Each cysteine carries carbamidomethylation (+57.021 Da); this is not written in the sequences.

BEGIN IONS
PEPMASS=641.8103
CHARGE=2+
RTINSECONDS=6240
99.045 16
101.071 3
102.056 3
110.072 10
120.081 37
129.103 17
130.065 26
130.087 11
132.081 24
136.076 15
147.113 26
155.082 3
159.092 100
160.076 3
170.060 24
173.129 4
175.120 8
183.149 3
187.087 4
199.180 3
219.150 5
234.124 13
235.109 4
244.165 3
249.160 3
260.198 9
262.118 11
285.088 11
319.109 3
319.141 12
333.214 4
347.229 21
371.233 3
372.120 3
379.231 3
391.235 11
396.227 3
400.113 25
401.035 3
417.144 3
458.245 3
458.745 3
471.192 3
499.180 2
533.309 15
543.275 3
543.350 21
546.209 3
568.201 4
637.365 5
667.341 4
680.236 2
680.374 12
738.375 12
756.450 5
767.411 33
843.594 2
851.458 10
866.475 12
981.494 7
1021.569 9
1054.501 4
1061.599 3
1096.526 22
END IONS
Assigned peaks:
147.11: y1 +K
260.20: y2 +I
347.23: y3 +S
533.31: y4 +W
680.37: y5 +F
767.41: y6 +S
866.48: y7 +V
981.49: y8 +D
1096.53: y9 +N(+0.98)
417.14: b3 +WN(+0.98)D
129.10: y1-H2O
130.09: y1-NH3
285.09: b2-NH3
400.11: b3-NH3
499.18: b4-NH3
235.11: internal SF
120.08: imm. F
159.09: imm. W
Suggested sequence: WN(+0.98)DVSFWSIK
Match confidence: 99%
Chemical formula: C62H83N13O17 | Monoisotopic mass: 1281.6030 Da | Precursor mass error: +2.4 ppm | Bonds covered: 9 of 9 | Protein's organism: Homo sapiens | Neutral mass: 1281.606 Da | Order not fixed by the main ion series: none

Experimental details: The sample was prepared from Homo sapiens. Conditions of this sample: treatment: SP1 motif DNA; method: label-free; digestion: trypsin and LysC. Digestion was done with trypsin. Peptides were fragmented with HCD.